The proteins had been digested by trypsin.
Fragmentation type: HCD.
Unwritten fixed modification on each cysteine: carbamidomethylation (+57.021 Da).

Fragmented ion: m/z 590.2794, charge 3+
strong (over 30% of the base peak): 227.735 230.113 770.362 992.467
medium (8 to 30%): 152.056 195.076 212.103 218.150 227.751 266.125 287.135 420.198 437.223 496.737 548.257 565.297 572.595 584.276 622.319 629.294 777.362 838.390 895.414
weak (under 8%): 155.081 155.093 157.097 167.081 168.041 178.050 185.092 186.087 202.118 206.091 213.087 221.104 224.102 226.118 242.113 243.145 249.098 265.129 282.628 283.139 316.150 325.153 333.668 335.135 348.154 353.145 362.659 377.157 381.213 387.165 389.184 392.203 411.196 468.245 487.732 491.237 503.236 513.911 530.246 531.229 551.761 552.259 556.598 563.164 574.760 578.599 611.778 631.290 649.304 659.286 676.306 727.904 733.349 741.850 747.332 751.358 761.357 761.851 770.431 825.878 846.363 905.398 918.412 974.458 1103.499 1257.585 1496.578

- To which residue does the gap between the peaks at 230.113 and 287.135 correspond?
  Observed difference: 57.022. Matching residue: glycine (G). Residue mass: 57.021.

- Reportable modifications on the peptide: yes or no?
  No, nothing to report.

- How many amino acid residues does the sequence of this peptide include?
  It has 17 residues.

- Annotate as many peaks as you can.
  218.150 y2, 381.213 y3, 468.245 y4, 565.297 y5, 622.319 y6, 751.358 y7, 838.390 y8, 895.414 y9, 992.467 y10, 496.737 y10 2+, 1257.585 y12, 629.294 y12 2+, 741.850 y14 2+, 770.362 y15 2+, 513.911 y15 3+, 556.598 y16 3+, 230.113 b2, 287.135 b3, 649.304 b6, 325.153 b6 2+, 777.362 b7, 389.184 b7 2+, 733.349 y7-H2O, 974.458 y10-H2O, 487.732 y10-H2O 2+, 1103.499 y11-NH3, 551.761 y11-H2O 2+, 552.259 y11-NH3 2+, 761.357 y15-H2O 2+, 761.851 y15-NH3 2+, 825.878 y16-NH3 2+, 212.103 b2-H2O, 213.087 b2-NH3, 631.290 b6-H2O, 316.150 b6-H2O 2+, 202.118 a2, 584.276 p-H2O 3+, 155.081 int GP, 157.097 int PS-CO, 167.081 int PS-H2O, 185.092 int PS, 186.087 int QG, 224.102 int PGS-H2O, 226.118 int PQ, 242.113 int PGS, 266.125 int QH, 283.139 int QGP, 348.154 int PSY, 411.196 int QGPQ, 420.198 int GPQH, 491.237 int PQHQ

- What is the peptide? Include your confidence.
  TQGPQHQPGSEGPSYAK
Probability: 0.99